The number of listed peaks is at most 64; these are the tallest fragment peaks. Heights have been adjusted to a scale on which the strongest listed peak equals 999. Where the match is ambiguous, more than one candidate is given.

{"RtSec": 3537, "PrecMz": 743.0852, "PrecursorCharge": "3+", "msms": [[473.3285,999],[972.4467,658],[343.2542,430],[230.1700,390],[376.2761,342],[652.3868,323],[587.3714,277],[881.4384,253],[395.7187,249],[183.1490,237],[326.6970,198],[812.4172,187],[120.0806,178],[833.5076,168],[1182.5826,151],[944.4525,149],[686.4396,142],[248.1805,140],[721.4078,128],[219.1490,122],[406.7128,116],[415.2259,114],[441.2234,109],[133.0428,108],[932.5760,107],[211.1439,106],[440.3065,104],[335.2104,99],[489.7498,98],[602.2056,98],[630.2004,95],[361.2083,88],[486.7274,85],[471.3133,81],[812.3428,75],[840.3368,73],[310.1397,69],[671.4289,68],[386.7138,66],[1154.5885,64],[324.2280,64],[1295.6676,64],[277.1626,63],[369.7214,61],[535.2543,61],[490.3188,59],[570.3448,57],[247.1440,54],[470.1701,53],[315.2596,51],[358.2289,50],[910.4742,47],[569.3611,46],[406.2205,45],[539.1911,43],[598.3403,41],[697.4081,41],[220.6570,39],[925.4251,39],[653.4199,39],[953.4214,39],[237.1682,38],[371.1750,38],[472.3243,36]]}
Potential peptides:
#1 (+229.16)-LPPDC(+57.02)C(+57.02)PLLVFVNPK(+229.16) 0.99
Modifications: a TMT 6/10/11-plex tag on the N-terminus, carbamidomethylation on C5, carbamidomethylation on C6 and a TMT 6/10/11-plex tag on K15
Formula: C97[13C]8H169N21[15N]2O25S2
Calculated monoisotopic mass: 2226.2310 Da
Matched intensity: 69%
Backbone bonds with an ion: 12 of 14
Source protein: Diacylglycerol kinase theta (Dgkq, D3ZEY4)
Species: Rattus norvegicus
What each peak is: 473.3285 [y(2)]; 972.4467 [b(6)]; 343.2542 [b(1)]; 230.1700 [intact tag]; 376.2761 [y(1)]; 652.3868 [b(4)]; 587.3714 [y(3)]; 183.1490 [int. PL-CO]; 812.4172 [b(5)]; 120.0806 [imm F]; 833.5076 [y(5)]; 1182.5826 [b(8)]; 944.4525 [a(6)]; 686.4396 [y(4)]; 219.1490 [int. VF-CO]; 133.0428 [imm C(cam)]; 932.5760 [y(6)]; 211.1439 [int. PL]; 440.3065 [b(2)]; 335.2104 [y(4)-NH3 2+]; 630.2004 [int. PPDC(+57.02)C(+57.02)]; 310.1397 [int. PPD]; 1154.5885 [a(8)]; 324.2280 [int. PLL]; 1295.6676 [b(9)]; 570.3448 [y(3)-NH3]; 247.1440 [int. VF]; 470.1701 [int. PPDC(+57.02)]; 315.2596 [a(1)]; 569.3611 [y(3)-H2O]; 237.1682 [y(2) 2+]; 371.1750 [int. C(+57.02)PL]

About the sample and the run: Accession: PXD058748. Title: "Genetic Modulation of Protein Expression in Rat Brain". The biological material was derived from Rattus norvegicus. Protease: trypsin. For these measurements the instrument was Orbitrap Fusion and fragmentation was done by HCD.